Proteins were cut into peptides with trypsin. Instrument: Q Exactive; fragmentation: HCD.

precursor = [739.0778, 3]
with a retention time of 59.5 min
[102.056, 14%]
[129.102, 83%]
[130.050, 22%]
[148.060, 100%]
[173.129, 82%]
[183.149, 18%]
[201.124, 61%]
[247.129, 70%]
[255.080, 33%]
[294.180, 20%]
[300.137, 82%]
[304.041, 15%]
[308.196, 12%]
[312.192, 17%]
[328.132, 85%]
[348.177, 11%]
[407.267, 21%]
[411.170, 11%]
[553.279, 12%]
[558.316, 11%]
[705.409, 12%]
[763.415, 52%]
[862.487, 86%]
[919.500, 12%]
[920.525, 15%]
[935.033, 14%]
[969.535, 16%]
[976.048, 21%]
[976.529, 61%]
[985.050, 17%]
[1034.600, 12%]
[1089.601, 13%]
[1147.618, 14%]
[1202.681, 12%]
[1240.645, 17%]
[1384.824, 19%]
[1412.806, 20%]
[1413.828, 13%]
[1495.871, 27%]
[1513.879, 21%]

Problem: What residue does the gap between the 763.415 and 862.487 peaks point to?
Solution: The spacing comes out at 99.072. That corresponds to valine (V), residue mass 99.068.

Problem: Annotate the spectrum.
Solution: y1 148.060, y2 247.129, y3 348.177, y5 558.316, y9 969.535, y12 1240.645, b2 328.132, b4 553.279, b6 763.415, b7 862.487, b10 1147.618, b18 2+ 985.050, y1-H2O 130.050, b18-H2O 2+ 976.048, b18-NH3 2+ 976.529, a2 300.137, int(TV-CO) 173.129, int(TV) 201.124, int(PIT-H2O) 294.180, int(PPI) 308.196, int(PIT) 312.192, int(PPIV) 407.267, immonium E 102.056

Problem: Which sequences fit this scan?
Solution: C[Nethylmaleimide]VKPPIVIGDVSRPAPITVE (prob. 0.99)

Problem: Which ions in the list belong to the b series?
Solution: b2, b4, b6, b7, b10 and b18.

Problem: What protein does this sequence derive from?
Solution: 5-methyltetrahydropteroyltriglutamate--homocysteine methyltransferase (metE, Q8X8L5), residues 516 to 535.